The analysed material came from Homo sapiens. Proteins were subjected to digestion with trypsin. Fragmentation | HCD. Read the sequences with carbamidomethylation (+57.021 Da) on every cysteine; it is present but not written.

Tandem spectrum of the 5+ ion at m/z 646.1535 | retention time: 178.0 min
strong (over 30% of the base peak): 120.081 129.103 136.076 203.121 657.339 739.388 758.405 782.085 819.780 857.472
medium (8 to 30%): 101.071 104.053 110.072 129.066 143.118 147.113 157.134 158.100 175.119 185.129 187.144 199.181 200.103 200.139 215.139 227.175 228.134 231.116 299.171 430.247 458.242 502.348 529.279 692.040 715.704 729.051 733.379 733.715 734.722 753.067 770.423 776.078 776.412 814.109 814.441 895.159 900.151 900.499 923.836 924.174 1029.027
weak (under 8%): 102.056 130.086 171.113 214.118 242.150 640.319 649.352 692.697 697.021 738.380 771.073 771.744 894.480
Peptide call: MVGGIAQIIAAQEEMLRKERELEEARKK - fairly high
Error: -0.5 ppm | Explained intensity: 66% | Source protein: Talin-1 (TLN1, Q9Y490) | Protein's organism: Homo sapiens | Measured neutral mass: 3225.731 Da | Residues the ladder does not order: M1-V2, G3-I5, E13-E24, A25-K27
Matched peaks: [(147.113, "y(1) +K"), (502.348, "y(4) +ARK"), (692.040, "y(16)^3+"), (734.722, "y(17)^3+ +Q"), (758.405, "y(18)^3+ +A"), (782.085, "y(19)^3+ +A"), (819.780, "y(20)^3+ +I"), (857.472, "y(21)^3+ +I"), (900.151, "y(22)^3+ +Q"), (923.836, "y(23)^3+ +A"), (231.116, "b(2) +MV"), (458.242, "b(5) +GGI"), (529.279, "b(6) +A"), (657.339, "b(7) +Q"), (770.423, "b(8) +I"), (129.103, "y(1)-18"), (130.086, "y(1)-17"), (640.319, "b(7)-17"), (203.121, "a(2)"), (430.247, "a(5)"), (143.118, "int. GI-28"), (157.134, "int. IA-28"), (171.113, "int. GI"), (185.129, "int. IA"), (199.181, "int. II-28"), (200.103, "int. AQ"), (214.118, "int. VGG"), (227.175, "int. II"), (228.134, "int. GGI"), (242.150, "int. QI"), (299.171, "int. GGIA"), (101.071, "immonium Q"), (102.056, "immonium E"), (104.053, "immonium M"), (924.174, "y(23)^3+ isotope")]